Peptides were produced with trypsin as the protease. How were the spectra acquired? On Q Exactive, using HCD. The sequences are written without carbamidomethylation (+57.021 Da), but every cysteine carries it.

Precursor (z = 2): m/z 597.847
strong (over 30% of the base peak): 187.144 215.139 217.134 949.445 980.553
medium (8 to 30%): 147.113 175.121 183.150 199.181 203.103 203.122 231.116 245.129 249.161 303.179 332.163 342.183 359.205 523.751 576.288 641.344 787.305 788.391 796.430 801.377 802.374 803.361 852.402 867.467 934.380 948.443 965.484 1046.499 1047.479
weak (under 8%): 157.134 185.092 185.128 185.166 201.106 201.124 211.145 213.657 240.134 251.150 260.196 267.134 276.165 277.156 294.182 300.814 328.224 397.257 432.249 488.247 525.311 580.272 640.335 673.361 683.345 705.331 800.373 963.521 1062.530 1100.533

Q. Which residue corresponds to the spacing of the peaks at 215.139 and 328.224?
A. With a residue mass of 113.084, leucine or isoleucine (L/I) matches the gap of 113.085.

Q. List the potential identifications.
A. TILALNHGLDK
Posterior probability: 0.99

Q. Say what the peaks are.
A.
mz,ion
187.144,a2
980.553,y9
215.139,b2
147.113,y1
867.467,y8
796.430,y7
683.345,y6
328.224,b3
432.249,y4
963.521,y9-17

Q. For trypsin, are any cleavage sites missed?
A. No missed cleavages.

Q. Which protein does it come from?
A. Stromal interaction molecule 1 (Stim1, P84903), residues 582 to 592; number of other genes with the same peptide: 1.

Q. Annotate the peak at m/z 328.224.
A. At m/z 328.224: b3, corresponding to the first 3 residues (TIL), charge 1+.